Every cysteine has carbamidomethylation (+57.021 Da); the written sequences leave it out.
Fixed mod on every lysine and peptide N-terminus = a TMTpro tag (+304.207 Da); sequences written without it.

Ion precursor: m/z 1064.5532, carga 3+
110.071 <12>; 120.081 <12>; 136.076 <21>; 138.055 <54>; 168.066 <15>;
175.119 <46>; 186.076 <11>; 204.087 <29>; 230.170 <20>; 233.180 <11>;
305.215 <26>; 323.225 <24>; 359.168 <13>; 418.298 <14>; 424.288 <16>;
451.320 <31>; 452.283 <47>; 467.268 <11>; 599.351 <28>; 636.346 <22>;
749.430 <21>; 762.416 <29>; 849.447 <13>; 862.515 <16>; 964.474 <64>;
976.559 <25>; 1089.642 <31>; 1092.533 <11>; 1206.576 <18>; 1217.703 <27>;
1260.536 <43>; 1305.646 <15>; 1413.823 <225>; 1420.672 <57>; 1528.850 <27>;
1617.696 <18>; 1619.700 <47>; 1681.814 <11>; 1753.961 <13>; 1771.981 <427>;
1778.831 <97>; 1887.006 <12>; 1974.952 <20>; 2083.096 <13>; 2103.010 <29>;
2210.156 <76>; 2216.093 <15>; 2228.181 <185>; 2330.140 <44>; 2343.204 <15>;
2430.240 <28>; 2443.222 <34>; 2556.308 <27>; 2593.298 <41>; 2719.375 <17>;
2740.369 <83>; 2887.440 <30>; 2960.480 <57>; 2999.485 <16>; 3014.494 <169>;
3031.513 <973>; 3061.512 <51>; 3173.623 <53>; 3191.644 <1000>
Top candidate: FFYSDQNVDSRDPVQLNLLYVQAR, probability 99%
Elemental formula: C138[13C]7H220N36[15N]2O43; Calculated mass: 3190.6372 Da; Mass error: +0.2 ppm; Share of listed intensity explained: 64%; Backbone bonds with an ion: 19 of 23; Measured neutral mass: 3190.638 Da
Peak labels:
120.081 imm. F
136.076 imm. Y
175.119 y1
305.215 cleaved tag
359.168 internal DSR
424.288 a1
452.283 b1
599.351 b2
636.346 y5
749.430 y6
762.416 b3
849.447 b4
862.515 y7
964.474 b5
976.559 y8
1089.642 y9
1092.533 b6
1206.576 b7
1217.703 y10
1305.646 b8
1413.823 y12
1420.672 b9
1528.850 y13
1753.961 y15-H2O
1771.981 y15
1778.831 b12
1887.006 y16
1974.952 b14
2083.096 y18-NH3
2103.010 b15
2210.156 y19-H2O
2216.093 b16
2228.181 y19
2330.140 b17
2343.204 y20
2430.240 y21
2443.222 b18
2556.308 b19
2593.298 y22
2719.375 b20
2740.369 y23
3191.644 precursor

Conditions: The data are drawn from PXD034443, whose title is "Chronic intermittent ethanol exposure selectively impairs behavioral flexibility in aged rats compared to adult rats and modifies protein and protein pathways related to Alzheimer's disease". The biological material was derived from Rattus norvegicus. Sample conditions: material: hippocampus; time: aged (70 weeks old at start); tmt mix: ethanol gavage and water gavage rats; fraction: 10. Enzyme used for proteolysis: trypsin. Acquired on Q Exactive HF.